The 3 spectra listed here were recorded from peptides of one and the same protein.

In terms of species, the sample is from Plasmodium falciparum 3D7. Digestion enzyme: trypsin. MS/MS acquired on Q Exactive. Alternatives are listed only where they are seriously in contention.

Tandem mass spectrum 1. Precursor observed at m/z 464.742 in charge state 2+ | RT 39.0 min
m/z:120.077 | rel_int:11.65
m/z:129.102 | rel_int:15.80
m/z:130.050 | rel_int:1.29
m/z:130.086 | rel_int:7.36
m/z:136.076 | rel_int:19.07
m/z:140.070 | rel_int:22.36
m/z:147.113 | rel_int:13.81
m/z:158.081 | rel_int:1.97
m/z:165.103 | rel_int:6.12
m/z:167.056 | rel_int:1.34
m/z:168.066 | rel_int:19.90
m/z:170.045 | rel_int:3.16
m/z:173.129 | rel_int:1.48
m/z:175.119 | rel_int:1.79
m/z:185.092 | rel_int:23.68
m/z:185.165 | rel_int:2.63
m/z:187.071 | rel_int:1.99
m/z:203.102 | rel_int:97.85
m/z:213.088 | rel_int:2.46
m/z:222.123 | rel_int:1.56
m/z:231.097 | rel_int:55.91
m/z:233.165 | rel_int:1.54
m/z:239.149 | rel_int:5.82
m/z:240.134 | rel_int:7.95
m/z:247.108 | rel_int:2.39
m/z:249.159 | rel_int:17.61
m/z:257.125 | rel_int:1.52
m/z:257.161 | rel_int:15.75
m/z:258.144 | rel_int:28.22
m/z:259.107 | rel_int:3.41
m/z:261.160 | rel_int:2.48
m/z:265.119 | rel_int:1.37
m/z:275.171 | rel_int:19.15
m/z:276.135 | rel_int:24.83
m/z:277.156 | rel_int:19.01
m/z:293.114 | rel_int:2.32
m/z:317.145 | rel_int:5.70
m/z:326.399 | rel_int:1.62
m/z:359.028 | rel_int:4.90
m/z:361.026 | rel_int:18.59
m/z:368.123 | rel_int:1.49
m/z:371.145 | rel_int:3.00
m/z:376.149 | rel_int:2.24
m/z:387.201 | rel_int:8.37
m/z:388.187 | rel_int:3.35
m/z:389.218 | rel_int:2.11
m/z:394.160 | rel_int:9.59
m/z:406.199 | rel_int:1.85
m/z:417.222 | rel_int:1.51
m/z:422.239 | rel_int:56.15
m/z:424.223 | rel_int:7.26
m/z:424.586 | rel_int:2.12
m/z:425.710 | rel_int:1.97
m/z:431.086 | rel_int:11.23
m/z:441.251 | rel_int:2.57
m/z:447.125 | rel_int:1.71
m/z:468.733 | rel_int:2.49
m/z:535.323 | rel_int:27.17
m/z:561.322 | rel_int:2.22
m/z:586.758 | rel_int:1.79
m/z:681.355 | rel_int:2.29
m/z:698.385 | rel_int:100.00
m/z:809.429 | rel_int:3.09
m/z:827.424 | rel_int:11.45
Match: TEYLFQK - firm
Marked peaks: y1 (147.113), y2 (275.171), y3 (422.239), y4 (535.323), y5 (698.385), y6 (827.424), b2 (231.097), b3 (394.160), y1-H2O (129.102), y1-NH3 (130.086), y2-H2O (257.161), y2-NH3 (258.144), y5-NH3 (681.355), b2-H2O (213.088), b3-H2O (376.149), a2 (203.102), int LF-CO (233.165), int YL-CO (249.159), int LF (261.160), int EY-CO (265.119), int FQ (276.135), int YL (277.156), int EY (293.114), int EYL-H2O (388.187), int LFQ (389.218), int EYL (406.199), int YLF (424.223), imm Y (136.076)

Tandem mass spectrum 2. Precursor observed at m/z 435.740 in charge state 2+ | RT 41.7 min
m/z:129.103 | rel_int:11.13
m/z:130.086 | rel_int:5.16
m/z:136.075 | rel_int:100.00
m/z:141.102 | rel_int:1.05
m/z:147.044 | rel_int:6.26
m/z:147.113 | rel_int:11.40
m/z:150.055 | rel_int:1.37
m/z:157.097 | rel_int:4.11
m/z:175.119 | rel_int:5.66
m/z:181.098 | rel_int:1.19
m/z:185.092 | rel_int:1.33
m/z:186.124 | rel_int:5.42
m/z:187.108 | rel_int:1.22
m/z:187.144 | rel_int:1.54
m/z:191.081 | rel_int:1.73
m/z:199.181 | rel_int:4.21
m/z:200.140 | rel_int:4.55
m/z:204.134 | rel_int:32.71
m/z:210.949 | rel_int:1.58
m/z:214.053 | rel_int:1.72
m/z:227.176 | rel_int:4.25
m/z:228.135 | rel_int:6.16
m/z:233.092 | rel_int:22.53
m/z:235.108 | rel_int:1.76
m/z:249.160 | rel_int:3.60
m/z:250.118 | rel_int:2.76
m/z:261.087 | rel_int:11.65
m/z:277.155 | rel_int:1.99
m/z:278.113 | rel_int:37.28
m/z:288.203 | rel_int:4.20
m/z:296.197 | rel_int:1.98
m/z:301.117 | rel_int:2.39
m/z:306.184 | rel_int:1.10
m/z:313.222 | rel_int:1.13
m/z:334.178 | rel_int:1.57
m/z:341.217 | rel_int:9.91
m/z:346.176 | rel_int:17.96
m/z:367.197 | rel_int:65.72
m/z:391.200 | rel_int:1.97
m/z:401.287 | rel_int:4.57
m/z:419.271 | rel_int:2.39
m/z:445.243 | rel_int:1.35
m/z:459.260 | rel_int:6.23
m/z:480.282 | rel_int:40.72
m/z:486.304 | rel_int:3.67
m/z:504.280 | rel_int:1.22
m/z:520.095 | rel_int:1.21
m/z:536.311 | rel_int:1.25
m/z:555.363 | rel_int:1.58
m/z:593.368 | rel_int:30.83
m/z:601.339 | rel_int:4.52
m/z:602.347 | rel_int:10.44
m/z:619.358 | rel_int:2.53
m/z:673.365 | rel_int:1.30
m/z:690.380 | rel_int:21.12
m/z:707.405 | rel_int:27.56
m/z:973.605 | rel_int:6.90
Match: YNILYGK - firm
Marked peaks: y1 (147.113), y2 (204.134), y3 (367.197), y4 (480.282), y5 (593.368), y6 (707.405), b2 (278.113), b3 (391.200), b4 (504.280), y1-H2O (129.103), y1-NH3 (130.086), y2-H2O (186.124), y2-NH3 (187.108), y6-NH3 (690.380), b2-NH3 (261.087), a2 (250.118), int IL-CO (199.181), int NI-CO (200.140), int IL (227.176), int NI (228.135), int LY-CO (249.160), int LY (277.155), int LYG (334.178), int NIL (341.217), imm Y (136.075)

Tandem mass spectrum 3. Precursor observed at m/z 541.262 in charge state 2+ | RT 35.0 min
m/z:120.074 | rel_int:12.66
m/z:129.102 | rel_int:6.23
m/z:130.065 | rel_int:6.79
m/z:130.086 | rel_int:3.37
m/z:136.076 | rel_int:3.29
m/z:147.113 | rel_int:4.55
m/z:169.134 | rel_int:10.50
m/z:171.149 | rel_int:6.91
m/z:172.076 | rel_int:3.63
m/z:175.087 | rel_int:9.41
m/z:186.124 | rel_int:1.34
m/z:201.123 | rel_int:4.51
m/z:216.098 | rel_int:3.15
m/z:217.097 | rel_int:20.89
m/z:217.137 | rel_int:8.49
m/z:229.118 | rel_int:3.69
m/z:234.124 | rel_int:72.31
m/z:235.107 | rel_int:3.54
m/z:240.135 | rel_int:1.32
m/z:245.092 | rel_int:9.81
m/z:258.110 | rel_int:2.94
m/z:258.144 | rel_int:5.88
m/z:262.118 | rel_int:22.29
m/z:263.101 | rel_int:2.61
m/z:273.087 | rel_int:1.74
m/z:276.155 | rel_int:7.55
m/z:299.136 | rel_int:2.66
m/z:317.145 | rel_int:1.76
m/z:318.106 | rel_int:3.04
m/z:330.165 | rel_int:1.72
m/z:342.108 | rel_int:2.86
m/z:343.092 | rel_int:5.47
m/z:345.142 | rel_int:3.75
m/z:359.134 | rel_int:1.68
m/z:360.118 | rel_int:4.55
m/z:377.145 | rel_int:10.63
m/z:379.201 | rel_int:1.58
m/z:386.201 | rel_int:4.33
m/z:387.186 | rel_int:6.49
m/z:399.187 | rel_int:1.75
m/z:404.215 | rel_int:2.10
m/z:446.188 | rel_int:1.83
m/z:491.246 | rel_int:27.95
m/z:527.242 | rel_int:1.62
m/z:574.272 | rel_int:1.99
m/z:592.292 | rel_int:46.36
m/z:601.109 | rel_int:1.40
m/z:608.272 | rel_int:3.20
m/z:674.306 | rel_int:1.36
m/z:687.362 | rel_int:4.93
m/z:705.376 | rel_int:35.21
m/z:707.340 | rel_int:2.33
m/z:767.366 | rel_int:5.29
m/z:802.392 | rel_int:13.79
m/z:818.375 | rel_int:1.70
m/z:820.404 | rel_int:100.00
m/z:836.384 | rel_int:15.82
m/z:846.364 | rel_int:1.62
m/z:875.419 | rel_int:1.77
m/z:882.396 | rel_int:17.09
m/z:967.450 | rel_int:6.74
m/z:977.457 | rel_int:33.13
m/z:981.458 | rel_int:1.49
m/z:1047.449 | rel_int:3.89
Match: NFDLTSQEK - firm
Marked peaks: y1 (147.113), y2 (276.155), y3 (404.215), y4 (491.246), y5 (592.292), y6 (705.376), y7 (820.404), b2 (262.118), b3 (377.145), y1-H2O (129.102), y1-NH3 (130.086), y2-H2O (258.144), y3-H2O (386.201), y3-NH3 (387.186), y6-H2O (687.362), y7-H2O (802.392), b2-NH3 (245.092), b3-H2O (359.134), b3-NH3 (360.118), a2 (234.124), int DL-CO (201.123), int SQ (216.098), int DL (229.118), int FD-CO (235.107), int QE (258.110), int FD (263.101), int TSQ-H2O (299.136), int TSQ (317.145), int DLT (330.165), int SQE (345.142), int TSQE (446.188)

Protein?
Multidrug resistance protein 2 (PF3D7_1447900, Q8IKZ6).

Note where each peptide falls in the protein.
NFDLTSQEK (672-680), YNILYGK (779-785), TEYLFQK (858-864).

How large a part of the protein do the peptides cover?
23/1024 residues (2%).